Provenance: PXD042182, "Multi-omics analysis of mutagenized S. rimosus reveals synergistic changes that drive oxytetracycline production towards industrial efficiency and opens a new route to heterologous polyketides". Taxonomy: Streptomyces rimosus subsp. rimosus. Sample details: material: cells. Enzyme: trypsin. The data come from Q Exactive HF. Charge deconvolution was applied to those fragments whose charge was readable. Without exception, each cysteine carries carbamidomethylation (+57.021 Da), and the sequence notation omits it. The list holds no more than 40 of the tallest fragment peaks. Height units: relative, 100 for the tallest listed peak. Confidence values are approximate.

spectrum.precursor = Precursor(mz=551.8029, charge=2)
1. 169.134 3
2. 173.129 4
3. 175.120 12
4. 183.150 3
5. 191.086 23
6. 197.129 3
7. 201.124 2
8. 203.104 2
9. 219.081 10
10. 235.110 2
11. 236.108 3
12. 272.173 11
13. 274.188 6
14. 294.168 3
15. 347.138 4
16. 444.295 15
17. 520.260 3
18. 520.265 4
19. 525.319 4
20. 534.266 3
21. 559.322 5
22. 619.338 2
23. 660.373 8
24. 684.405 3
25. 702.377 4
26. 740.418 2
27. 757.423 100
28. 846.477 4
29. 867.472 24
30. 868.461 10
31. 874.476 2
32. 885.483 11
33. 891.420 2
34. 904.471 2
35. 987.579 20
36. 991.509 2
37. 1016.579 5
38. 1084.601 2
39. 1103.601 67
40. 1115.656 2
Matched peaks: none
First choice: not identified